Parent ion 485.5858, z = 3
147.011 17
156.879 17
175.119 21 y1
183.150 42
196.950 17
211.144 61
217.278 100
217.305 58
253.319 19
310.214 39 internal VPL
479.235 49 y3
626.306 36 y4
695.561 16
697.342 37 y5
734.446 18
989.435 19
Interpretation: GVPLVYEAFNW(kyn)R
Probability correct: 0.40
Measured neutral mass: 1453.736 Da

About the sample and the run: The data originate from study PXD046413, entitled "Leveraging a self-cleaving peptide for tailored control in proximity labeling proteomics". Sample species: Homo sapiens. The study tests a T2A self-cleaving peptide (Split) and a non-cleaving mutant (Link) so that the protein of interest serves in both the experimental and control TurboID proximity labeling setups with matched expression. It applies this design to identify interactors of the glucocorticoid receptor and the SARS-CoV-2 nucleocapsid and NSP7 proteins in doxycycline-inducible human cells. Sample conditions: material: cells; extract: streptavidin pull-down of biotinylated proteins. Digestion enzyme: trypsin. Data acquired on Q Exactive HF. Multiply charged fragments may be listed at their singly charged m/z, since the data were charge-deconvoluted.